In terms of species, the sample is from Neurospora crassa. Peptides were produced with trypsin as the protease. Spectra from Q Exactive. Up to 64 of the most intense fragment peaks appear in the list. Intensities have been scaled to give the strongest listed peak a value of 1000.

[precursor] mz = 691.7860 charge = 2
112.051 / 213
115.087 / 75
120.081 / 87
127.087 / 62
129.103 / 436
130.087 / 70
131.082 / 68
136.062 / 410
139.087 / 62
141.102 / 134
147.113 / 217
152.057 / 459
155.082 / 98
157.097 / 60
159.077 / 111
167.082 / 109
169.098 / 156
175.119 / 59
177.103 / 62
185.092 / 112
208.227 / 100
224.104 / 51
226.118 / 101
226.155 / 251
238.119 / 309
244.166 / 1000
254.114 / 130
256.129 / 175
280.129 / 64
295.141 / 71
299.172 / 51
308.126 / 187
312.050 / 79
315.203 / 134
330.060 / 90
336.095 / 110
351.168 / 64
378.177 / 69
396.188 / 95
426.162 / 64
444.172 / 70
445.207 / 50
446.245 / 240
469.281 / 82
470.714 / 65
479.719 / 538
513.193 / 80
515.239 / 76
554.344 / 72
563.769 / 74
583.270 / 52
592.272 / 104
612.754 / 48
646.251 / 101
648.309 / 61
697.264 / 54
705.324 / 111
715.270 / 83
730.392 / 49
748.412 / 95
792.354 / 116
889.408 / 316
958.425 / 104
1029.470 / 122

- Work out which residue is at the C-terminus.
  K (lysine).

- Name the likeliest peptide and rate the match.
  TGPAS(+79.97)PSGSDMAPK (confident, 99%)

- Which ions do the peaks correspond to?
  internal GP-CO 127.09, y1-H2O 129.10, y1-NH3 130.09, a2 131.08, internal PA-CO 141.10, y1 147.11, internal GP 155.08, internal PS-CO 157.10, b2 159.08, internal PS-H2O 167.08, internal PA 169.10, internal PS 185.09, internal GPA 226.12, y2-H2O 226.16, b3-H2O 238.12, y2 244.17, b3 256.13, y3 315.20, internal PAS(+79.97) 336.10, b5-H3PO4 396.19, internal PSGSD 444.17, y9++ 445.21, y4 446.25, y10-H3PO4++ 479.72, y11-H3PO4++ 515.24, y12-H3PO4++ 563.77, y13-H3PO4++ 592.27, y12++ 612.75, y6 648.31, y7 705.32, y8 792.35, y9 889.41, y10-H3PO4 958.43, y11-H3PO4 1029.47

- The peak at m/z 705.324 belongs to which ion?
  m/z 705.324 represents y7, namely the last 7 residues (GSDMAPK), charge 1+.